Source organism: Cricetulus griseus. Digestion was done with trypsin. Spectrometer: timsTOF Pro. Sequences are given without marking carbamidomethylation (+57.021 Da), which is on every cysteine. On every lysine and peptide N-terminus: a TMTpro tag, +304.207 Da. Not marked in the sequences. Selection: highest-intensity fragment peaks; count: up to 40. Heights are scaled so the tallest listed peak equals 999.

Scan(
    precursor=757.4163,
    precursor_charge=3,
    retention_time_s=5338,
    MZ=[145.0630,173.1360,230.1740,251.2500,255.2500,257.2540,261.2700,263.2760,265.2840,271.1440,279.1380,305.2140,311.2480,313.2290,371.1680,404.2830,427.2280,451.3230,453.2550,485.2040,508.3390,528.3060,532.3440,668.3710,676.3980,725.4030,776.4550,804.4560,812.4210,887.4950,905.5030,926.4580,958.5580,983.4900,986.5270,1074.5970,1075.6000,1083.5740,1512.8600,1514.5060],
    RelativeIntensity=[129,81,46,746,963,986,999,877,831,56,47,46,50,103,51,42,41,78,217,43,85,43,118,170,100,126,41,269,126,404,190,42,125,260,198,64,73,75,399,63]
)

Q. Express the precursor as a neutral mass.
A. Evaluating 3 × (m/z − 1.00728) gives 2269.227 Da.

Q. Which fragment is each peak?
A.
451.3230 → y1 +K
508.3390 → y2 +G
668.3710 → y3 +C
725.4030 → y4 +G
812.4210 → y5 +S
926.4580 → y6 +N
983.4900 → y7 +G
404.2830 → b1 +V
532.3440 → b2 +Q
676.3980 → b4 +SG
804.4560 → b5 +Q
905.5030 → b6 +T
1075.6000 → b8 +VA
887.4950 → b6-H2O
776.4550 → a5
305.2140 → cleaved tag

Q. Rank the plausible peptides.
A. VQSGQTVALVGNSGCGK
ID confidence: 0.99
Runners-up: none

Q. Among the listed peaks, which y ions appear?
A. y1, y2, y3, y4, y5, y6 and y7.

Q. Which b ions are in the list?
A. b1, b2, b4, b5, b6 and b8.

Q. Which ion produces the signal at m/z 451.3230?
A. Peak m/z 451.3230 -> y1: the last residue (K), charge 1+.